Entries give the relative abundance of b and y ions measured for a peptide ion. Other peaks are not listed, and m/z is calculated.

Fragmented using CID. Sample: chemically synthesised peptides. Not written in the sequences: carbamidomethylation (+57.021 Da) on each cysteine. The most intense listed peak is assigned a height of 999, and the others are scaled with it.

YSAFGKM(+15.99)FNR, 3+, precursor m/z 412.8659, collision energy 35
  145.085; 1 "y2++"
  175.119; 14 "y1"
  218.619; 3 "y3++"
  251.103; 245 "b2"
  289.162; 10 "y2"
  292.136; 27 "y4++"
  322.140; 13 "b3"
  356.184; 21 "y5++"
  436.230; 37 "y3"
  458.229; 226 "y7++"
  469.208; 12 "b4"
  474.718; 5 "b8++"
  493.747; 999 "y8++"
  526.230; 5 "b5"
  531.739; 2 "b9++"
  537.263; 450 "y9++"
  583.266; 40 "y4"
  654.325; 18 "b6"
  711.361; 3 "y5"
  768.382; 6 "y6"
  801.360; 1 "b7"
  915.451; 1 "y7"
  948.428; 1 "b8"

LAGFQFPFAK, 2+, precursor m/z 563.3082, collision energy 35
  185.128; 140 "b2"
  218.150; 19 "y2"
  242.150; 67 "b3"
  305.173; 1 "y5++"
  365.218; 32 "y3"
  369.203; 55 "y6++"
  389.218; 111 "b4"
  442.737; 39 "y7++"
  462.271; 354 "y4"
  471.248; 122 "y8++"
  506.766; 179 "y9++"
  517.277; 161 "b5"
  609.340; 439 "y5"
  664.345; 175 "b6"
  737.398; 494 "y6"
  761.398; 18 "b7"
  884.466; 106 "y7"
  908.466; 48 "b8"
  941.488; 999 "y8"
  979.504; 150 "b9"
  1012.525; 101 "y9"

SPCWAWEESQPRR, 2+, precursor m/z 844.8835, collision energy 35
  331.220; 15 "y2"
  345.123; 70 "b3"
  428.273; 94 "y3"
  451.228; 23 "y7++"
  531.202; 88 "b4"
  544.268; 48 "y8++"
  556.331; 53 "y4"
  579.786; 109 "y9++"
  602.239; 157 "b5"
  643.363; 511 "y5"
  672.826; 418 "y10++"
  752.841; 999 "y11++"
  772.406; 390 "y6"
  788.318; 128 "b6"
  801.368; 277 "y12++"
  901.449; 90 "y7"
  917.361; 152 "b7"
  1046.404; 191 "b8"
  1087.528; 103 "y8"
  1133.436; 36 "b9"
  1158.565; 87 "y9"
  1261.494; 100 "b10"
  1344.644; 44 "y10"
  1358.547; 4 "b11"
  1504.675; 11 "y11"
  1514.648; 303 "b12"
  1601.728; 3 "y12"

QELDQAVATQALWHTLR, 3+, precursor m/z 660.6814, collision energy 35
  195.129; 7 "y3++"
  258.108; 46 "b2"
  263.658; 25 "y4++"
  288.203; 43 "y2"
  356.698; 86 "y5++"
  371.193; 82 "b3"
  389.251; 115 "y3"
  413.240; 79 "y6++"
  448.759; 83 "y7++"
  486.219; 97 "b4"
  526.310; 254 "y4"
  563.312; 275 "y9++"
  598.830; 999 "y10++"
  614.278; 76 "b5"
  683.883; 799 "y12++"
  685.315; 221 "b6"
  712.389; 280 "y5"
  747.912; 481 "y13++"
  784.384; 168 "b7"
  796.397; 122 "b14++"
  805.426; 469 "y14++"
  825.473; 146 "y6"
  846.921; 51 "b15++"
  855.421; 13 "b8"
  861.968; 489 "y15++"
  896.510; 120 "y7"
  903.463; 30 "b16++"
  926.489; 39 "y16++"
  956.468; 10 "b9"
  1024.569; 48 "y8"
  1084.527; 8 "b10"
  1125.616; 19 "y9"
  1155.564; 9 "b11"
  1196.653; 21 "y10"
  1268.648; 1 "b12"

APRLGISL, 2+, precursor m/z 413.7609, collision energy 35
  132.102; 130 "y1"
  169.097; 35 "b2"
  219.134; 597 "y2"
  248.156; 1 "b5++"
  304.698; 17 "b6++"
  325.198; 115 "b3"
  332.218; 19 "y3"
  348.214; 303 "b7++"
  378.242; 186 "y7++"
  389.239; 10 "y4"
  438.282; 39 "b4"
  495.304; 51 "b5"
  502.324; 58 "y5"
  608.388; 999 "b6"
  658.425; 55 "y6"
  695.420; 455 "b7"
  755.477; 15 "y7"

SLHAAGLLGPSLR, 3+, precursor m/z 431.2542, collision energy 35
  144.605; 1 "y2++"
  169.595; 5 "b3++"
  175.119; 14 "y1"
  188.121; 2 "y3++"
  201.123; 6 "b2"
  205.113; 26 "b4++"
  236.648; 381 "y4++"
  240.632; 1 "b5++"
  265.158; 510 "y5++"
  269.143; 2 "b6++"
  288.203; 21 "y2"
  321.700; 310 "y6++"
  325.685; 67 "b7++"
  338.182; 9 "b3"
  375.235; 105 "y3"
  378.242; 6 "y7++"
  382.227; 614 "b8++"
  406.753; 14 "y8++"
  409.219; 14 "b4"
  410.737; 999 "b9++"
  442.272; 17 "y9++"
  459.264; 18 "b10++"
  472.288; 784 "y4"
  477.790; 9 "y10++"
  480.257; 6 "b5"
  502.780; 11 "b11++"
  529.309; 710 "y5"
  537.278; 30 "b6"
  546.320; 18 "y11++"
  559.322; 25 "b12++"
  642.393; 48 "y6"
  650.362; 286 "b7"
  755.477; 1 "y7"
  763.446; 248 "b8"
  820.468; 111 "b9"
  917.520; 1 "b10"
  1004.552; 1 "b11"

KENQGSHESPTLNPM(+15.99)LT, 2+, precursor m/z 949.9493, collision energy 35
  372.188; 13 "b3"
  380.185; 23 "y3"
  477.238; 561 "y4"
  499.220; 12 "b9++"
  500.246; 6 "b4"
  547.747; 8 "b10++"
  557.268; 31 "b5"
  591.281; 196 "y5"
  598.271; 15 "b11++"
  628.303; 8 "y11++"
  644.300; 31 "b6"
  700.330; 4 "y13++"
  704.365; 37 "y6"
  711.834; 40 "b13++"
  760.360; 88 "b14++"
  764.359; 18 "y14++"
  781.359; 116 "b7"
  805.412; 22 "y7"
  821.380; 22 "y15++"
  833.878; 436 "b15++"
  885.902; 38 "y16++"
  902.465; 266 "y8"
  910.401; 424 "b8"
  989.497; 178 "y9"
  997.433; 329 "b9"
  1094.486; 13 "b10"
  1118.540; 28 "y10"
  1195.534; 77 "b11"
  1255.599; 55 "y11"
  1308.618; 456 "b12"
  1342.631; 20 "y12"
  1399.652; 26 "y13"
  1422.661; 999 "b13"
  1519.714; 3 "b14"
  1527.711; 5 "y14"
  1641.754; 18 "y15"
  1770.796; 2 "y16"

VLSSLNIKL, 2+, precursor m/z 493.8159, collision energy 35
  213.160; 264 "b2"
  244.166; 1 "y4++"
  260.197; 79 "y2"
  300.192; 39 "b3"
  344.224; 1 "y6++"
  373.281; 17 "y3"
  387.224; 7 "b4"
  387.740; 28 "y7++"
  428.269; 85 "b8++"
  444.282; 25 "y8++"
  487.324; 39 "y4"
  500.308; 10 "b5"
  600.408; 31 "y5"
  614.351; 13 "b6"
  687.440; 75 "y6"
  727.435; 93 "b7"
  774.472; 999 "y7"
  855.530; 64 "b8"
  887.556; 38 "y8"